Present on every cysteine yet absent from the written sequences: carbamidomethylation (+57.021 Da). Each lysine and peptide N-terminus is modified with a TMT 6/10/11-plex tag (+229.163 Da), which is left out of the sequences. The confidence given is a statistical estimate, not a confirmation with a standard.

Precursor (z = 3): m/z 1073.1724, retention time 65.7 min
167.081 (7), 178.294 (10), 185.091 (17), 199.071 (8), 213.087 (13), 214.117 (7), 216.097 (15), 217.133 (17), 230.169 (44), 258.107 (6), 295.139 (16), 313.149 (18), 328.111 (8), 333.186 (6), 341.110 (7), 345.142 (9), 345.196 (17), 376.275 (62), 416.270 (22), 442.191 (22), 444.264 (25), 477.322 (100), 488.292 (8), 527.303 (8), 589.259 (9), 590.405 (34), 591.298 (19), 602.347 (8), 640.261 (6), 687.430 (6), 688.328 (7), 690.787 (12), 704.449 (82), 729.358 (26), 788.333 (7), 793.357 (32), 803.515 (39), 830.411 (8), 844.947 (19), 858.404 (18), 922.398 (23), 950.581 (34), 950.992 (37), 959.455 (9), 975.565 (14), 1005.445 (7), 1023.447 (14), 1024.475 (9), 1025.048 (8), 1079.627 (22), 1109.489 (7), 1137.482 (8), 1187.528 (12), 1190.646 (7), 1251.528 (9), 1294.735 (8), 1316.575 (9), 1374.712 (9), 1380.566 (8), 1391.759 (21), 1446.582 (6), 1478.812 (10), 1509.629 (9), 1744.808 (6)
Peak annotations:
y2: 477.322
y4: 704.449
y1: 376.275
intact tag: 230.169
y5: 803.515
y6: 950.581
y3: 590.405
b5: 793.357
b5-CH4SO: 729.358
b2: 444.264
b6: 922.398
a2: 416.270
y7: 1079.627
PSQE internal: 442.191
y10: 1391.759
b3: 591.298
PSQ internal: 313.149
b6-CH4SO: 858.404
b1: 345.196
SP internal: 185.091
PSQ-H2O internal: 295.139
TN internal: 216.097
b7: 1023.447
b9-CH4SO: 1187.528
y11: 1478.812
b9: 1251.528
b10-CH4SO: 1316.575
b11: 1509.629
PSQEF internal: 589.259
b7-CH4SO: 959.455
b10: 1380.566
b8: 1137.482
b3-CH4SO: 527.303
SP-H2O internal: 167.081
PSQEFV internal: 688.328
y8-NH3: 1190.646
b7-H2O: 1005.445
VN internal: 214.117
a8: 1109.489
QE internal: 258.107
Match: DVM(ox)SDETNNEETESPSQEFVNITK
Certainty: 0.99
Other candidates: -
PTMs: oxidation on M3 | Chemical formula: C128[13C]8H215N31[15N]2O54S | Monoisotopic mass: 3216.5022 Da | Error: -2.1 ppm | Intensity explained: 77% | Bonds covered: 19 of 23 | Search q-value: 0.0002 | Neutral mass: 3216.495 Da

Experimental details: Species in the dataset: Homo sapiens and Mus musculus. Sample details: method: TMT isobaric labelling, high pH reversed-phase fractionation, nanoLC-MS/MS DDA; fraction: fraction 7. Digestion protease: trypsin. Tandem mass spectra were obtained by HCD.